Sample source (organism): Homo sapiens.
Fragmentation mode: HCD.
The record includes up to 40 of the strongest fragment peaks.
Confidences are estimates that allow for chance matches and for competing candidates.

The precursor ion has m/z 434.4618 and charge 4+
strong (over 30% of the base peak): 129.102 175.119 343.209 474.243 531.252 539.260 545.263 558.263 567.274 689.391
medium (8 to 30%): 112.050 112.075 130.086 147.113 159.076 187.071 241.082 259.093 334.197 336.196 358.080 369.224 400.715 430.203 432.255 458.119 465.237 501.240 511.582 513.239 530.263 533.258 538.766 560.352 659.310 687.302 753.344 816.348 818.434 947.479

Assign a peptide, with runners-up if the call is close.
TTRGDAGEEEEKREK
Reliability: confident
Other possibilities: none found

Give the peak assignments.
129.102 (y1-H2O), 130.086 (y1-NH3), 147.113 (y1), 159.076 (int(DA-CO)), 187.071 (int(DA)), 241.082 (int(EE-H2O)), 259.093 (int(EE)), 336.196 (y5-H2O++), 400.715 (y6-H2O++), 430.203 (prec-NH3++++), 432.255 (y3), 465.237 (y7-H2O++), 474.243 (y7++), 511.582 (y13+++), 513.239 (b5-H2O), 531.252 (b5), 538.766 (y8++), 545.263 (y14+++), 560.352 (y4), 567.274 (y9++), 659.310 (b7), 689.391 (y5), 818.434 (y6), 947.479 (y7)

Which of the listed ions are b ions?
b5 and b7.

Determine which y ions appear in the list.
y1, y3, y4, y5, y6, y7, y8, y9, y13 and y14.

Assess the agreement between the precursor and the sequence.
The calculated m/z comes out at 434.4618, for an error of 0.0 ppm.